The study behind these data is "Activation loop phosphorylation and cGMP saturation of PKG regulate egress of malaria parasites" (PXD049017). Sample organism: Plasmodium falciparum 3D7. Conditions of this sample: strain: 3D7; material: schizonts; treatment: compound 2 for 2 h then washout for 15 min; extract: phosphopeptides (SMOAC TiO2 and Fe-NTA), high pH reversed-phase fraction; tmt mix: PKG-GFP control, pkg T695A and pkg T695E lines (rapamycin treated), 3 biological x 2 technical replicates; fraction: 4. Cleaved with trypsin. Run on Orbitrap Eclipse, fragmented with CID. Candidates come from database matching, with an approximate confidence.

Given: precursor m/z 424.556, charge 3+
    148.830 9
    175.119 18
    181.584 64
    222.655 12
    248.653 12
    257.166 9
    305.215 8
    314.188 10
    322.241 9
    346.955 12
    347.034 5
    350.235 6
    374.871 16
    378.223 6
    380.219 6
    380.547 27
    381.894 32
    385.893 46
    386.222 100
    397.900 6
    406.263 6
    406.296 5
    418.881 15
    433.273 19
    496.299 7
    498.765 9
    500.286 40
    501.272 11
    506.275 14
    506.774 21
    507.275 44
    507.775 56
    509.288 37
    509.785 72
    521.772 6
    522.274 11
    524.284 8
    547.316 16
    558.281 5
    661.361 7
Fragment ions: {"y1": 175.119, "y3^2": 222.655, "y4-98^2": 257.166, "tag ion": 305.215, "y2-17": 314.188, "parent-17^3": 418.881, "b1": 433.273, "b6-98^2": 500.286, "b2": 547.316, "b3": 661.361}
Ranking:
* (tmtpro)-QNNS(ph)IRR [very likely]
PTMs: a TMTpro tag on the N-terminus and phosphorylation on S4 | Chemical formula: C42[13C]7H88N17[15N]2O18P | Calculated mass: 1270.6468 Da | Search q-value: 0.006 | Protein match: Uncharacterized protein (PF3D7_1308000, C0H5A5) | Residues: 191-197 | Species: Plasmodium falciparum | Stretches of unproven order: I5-R6